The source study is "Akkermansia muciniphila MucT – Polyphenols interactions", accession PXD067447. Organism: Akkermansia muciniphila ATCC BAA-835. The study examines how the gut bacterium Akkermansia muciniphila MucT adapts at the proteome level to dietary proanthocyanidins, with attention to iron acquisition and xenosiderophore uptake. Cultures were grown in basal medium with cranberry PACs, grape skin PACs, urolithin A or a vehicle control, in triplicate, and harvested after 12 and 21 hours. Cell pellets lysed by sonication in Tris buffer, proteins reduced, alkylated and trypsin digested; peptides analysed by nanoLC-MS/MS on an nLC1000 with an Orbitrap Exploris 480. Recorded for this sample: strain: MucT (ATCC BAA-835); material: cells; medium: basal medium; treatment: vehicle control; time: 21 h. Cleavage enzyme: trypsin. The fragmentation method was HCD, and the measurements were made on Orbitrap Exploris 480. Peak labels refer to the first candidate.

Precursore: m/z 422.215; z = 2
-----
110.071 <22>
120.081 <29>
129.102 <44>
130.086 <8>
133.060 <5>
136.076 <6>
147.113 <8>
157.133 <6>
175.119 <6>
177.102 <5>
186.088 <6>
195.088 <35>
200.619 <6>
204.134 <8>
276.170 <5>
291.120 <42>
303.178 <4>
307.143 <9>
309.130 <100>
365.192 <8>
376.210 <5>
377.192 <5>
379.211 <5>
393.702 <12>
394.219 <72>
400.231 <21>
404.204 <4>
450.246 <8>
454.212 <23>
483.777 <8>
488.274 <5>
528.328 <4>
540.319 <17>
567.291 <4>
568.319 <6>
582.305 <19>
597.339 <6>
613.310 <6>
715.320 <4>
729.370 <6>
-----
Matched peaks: {"y_1": 147.113, "y_2": 204.134, "y_3": 307.143, "y_4": 454.212, "y_5": 582.305, "y_6": 729.370, "y_6(2+)": 365.192, "y_7(2+)": 393.702, "y_1-H2O": 129.102, "y_1-NH3": 130.086, "immonium F": 120.081}
What it could be:
* GGFKFCGK: confident, 99%
Formula: C39H58N10O9S; Intensity explained: 29%; Source protein: Large ribosomal subunit protein uL18 (rplR, B2UQM6); Organism: Akkermansia muciniphila; Observed mass: 842.415 Da